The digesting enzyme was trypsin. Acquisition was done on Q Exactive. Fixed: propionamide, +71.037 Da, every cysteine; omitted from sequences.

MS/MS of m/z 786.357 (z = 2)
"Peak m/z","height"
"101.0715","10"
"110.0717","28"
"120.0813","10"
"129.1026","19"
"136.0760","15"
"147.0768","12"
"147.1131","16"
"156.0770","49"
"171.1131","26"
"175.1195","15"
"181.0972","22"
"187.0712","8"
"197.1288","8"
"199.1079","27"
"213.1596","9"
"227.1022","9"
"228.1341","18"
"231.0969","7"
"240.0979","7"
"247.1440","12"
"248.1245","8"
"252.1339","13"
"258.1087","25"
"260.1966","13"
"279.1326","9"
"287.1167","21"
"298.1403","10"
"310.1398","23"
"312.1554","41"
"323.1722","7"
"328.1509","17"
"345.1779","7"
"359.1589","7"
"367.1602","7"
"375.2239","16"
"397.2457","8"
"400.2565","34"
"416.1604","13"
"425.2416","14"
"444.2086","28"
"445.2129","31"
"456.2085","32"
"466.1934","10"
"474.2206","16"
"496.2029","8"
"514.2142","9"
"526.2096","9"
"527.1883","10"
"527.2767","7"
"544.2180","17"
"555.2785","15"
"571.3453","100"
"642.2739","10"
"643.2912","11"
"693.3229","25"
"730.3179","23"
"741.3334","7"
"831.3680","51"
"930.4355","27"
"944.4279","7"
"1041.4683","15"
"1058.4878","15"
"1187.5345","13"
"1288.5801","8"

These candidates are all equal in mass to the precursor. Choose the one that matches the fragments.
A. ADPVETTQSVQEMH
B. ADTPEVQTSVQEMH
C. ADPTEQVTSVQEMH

Answer: C
The number of matched b and y ions is 9 for A, 13 for B and 16 for C.

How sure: 0.99
Peak identities:
immonium Q: 101.0715
immonium H: 110.0717
y1: 156.0770
b2: 187.0712
y2: 287.1167
int. PTE-H2O: 310.1398
int. PTE: 328.1509
int. TEQ: 359.1589
b4-H2O: 367.1602
y3: 416.1604
int. SVQE: 444.2086
int. PTEQ: 456.2085
b5-H2O: 496.2029
b5: 514.2142
y4-H2O: 526.2096
y4-NH3: 527.1883
y4: 544.2180
int. PTEQV: 555.2785
b6: 642.2739
y5: 643.2912
y12^2: 693.3229
y6: 730.3179
b7: 741.3334
y7: 831.3680
y8: 930.4355
y9-NH3: 1041.4683
y9: 1058.4878
y10: 1187.5345
y11: 1288.5801